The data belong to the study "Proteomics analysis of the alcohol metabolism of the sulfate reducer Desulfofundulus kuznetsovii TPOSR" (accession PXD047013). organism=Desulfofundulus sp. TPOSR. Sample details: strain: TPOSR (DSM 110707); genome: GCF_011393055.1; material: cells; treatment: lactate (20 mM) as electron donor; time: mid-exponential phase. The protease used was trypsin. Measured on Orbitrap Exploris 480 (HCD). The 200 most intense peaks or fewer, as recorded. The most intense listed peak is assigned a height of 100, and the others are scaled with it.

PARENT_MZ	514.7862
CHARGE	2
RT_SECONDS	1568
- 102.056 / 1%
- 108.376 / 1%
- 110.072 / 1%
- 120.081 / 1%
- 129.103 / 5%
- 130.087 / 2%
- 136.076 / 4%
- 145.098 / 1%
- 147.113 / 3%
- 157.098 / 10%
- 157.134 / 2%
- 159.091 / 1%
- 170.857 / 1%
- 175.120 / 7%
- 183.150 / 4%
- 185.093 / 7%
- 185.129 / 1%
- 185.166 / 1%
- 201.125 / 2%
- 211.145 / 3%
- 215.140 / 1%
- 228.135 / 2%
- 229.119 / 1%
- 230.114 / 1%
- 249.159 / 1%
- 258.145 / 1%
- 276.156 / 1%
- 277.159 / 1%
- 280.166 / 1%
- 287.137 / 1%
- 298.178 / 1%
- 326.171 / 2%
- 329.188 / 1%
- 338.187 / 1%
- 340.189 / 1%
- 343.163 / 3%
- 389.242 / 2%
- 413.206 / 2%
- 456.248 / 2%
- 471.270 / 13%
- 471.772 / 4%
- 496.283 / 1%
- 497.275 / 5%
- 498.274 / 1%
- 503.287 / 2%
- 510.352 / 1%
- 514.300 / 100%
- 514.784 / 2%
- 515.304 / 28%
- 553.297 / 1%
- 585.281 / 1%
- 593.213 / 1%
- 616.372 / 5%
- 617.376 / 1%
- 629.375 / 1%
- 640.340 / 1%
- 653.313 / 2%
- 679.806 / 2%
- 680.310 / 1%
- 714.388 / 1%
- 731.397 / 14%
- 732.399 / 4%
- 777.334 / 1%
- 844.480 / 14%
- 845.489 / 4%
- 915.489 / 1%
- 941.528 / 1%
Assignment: SPLDINLEK (0.99)
Calculated mass: 1027.5550 Da
Precursor mass error: +2.8 ppm
Explained intensity: 41%
Backbone bonds with an ion: 8 of 8
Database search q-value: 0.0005
Specificity: one end was not made by the enzyme
Order taken from the database: none
Peak annotations: imm E 102.06, y1-H2O 129.10, y1-NH3 130.09, y1 147.11, a2 157.10, int PL-CO 183.15, b2 185.09, int LD-CO 201.13, int PL 211.15, int IN 228.14, int LD 229.12, y2-H2O 258.15, y2 276.16, b3-H2O 280.17, b3 298.18, int PLD 326.17, int DIN 343.16, y3 389.24, b4 413.21, int LDIN 456.25, y8²⁺ 471.27, y8²⁺ 13C 471.77, y4 503.29, precursor²⁺ 514.78, y5 616.37, y5 13C 617.38, b6 640.34, y6 731.40, y6 13C 732.40, y7 844.48, y7 13C 845.49, y8 941.53